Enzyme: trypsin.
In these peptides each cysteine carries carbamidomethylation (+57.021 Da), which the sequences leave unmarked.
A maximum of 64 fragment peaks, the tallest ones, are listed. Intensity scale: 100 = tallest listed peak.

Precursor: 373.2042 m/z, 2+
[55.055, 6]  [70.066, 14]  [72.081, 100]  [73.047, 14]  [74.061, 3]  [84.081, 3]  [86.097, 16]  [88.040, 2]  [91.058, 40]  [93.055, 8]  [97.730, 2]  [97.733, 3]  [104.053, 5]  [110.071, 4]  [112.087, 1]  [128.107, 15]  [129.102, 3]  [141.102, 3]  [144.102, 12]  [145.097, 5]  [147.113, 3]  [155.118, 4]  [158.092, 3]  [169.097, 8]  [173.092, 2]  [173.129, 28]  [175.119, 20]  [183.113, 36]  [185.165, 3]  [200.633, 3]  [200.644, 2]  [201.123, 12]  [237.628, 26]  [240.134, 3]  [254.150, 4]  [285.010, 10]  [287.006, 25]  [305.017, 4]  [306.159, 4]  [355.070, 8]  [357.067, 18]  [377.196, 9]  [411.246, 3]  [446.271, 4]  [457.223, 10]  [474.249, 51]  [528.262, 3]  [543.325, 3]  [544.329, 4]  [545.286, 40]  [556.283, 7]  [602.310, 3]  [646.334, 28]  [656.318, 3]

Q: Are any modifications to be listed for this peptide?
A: Nope.

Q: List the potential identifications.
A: VTAPAMR
P(correct): 0.99

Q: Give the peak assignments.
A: {"immonium V": 72.081, "y4": 474.249, "y5": 545.286, "b2-H2O": 183.113, "a2": 173.129, "y6": 646.334, "y4++": 237.628, "y1": 175.119, "immonium P": 70.066, "b2": 201.123, "y4-NH3": 457.223, "y3": 377.196, "int(AP)": 169.097, "immonium M": 104.053, "int(TA-CO)": 145.097, "y2": 306.159, "b3-H2O": 254.150, "int(APA)": 240.134, "int(AP-CO)": 141.102, "y5-NH3": 528.262, "immonium T": 74.061, "y1-NH3": 158.092, "int(TA)": 173.092, "immonium R-NH3": 112.087}